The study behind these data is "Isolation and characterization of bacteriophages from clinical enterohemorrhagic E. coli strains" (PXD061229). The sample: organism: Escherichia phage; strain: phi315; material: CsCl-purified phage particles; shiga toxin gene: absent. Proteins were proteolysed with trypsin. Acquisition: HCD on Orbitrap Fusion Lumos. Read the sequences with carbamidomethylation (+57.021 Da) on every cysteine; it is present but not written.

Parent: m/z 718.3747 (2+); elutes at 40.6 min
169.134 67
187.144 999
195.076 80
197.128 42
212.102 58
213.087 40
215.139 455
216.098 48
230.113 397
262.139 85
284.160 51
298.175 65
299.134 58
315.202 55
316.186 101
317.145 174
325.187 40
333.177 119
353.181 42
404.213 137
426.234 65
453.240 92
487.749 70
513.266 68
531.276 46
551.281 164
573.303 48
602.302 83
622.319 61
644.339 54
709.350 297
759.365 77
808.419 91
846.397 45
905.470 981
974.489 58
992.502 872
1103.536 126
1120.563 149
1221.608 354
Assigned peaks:
- 187.144: a2+
- 197.128: b2-H2O+
- 212.102: int(TQ-H2O)
- 215.139: b2+
- 216.098: int(QS)
- 230.113: int(TQ)
- 262.139: y2+
- 284.160: int(SPV)
- 298.175: b3-H2O+
- 299.134: int(TQS-H2O)
- 316.186: b3+
- 317.145: int(TQS)
- 333.177: y3+
- 404.213: y4+
- 426.234: b4-H2O+
- 453.240: y9++
- 487.749: y10-H2O++
- 513.266: b5-H2O+
- 531.276: b5+
- 551.281: y5+
- 573.303: int(PVSAFA)
- 602.302: y12-H2O++
- 622.319: y6+
- 709.350: y7+
- 808.419: y8+
- 905.470: y9+
- 974.489: y10-H2O+
- 992.502: y10+
- 1103.536: y11-NH3+
- 1120.563: y11+
- 1221.608: y12+
Proposed peptides: {"TLTQSPVSAFAADK": "99%"}
Mods: none
Elemental formula: C63H102N16O22
Monoisotopic mass: 1434.7355 Da
Explained intensity: 93%
Bonds covered: 11 of 13
Residues the ladder does not order: T1-L2, D13-K14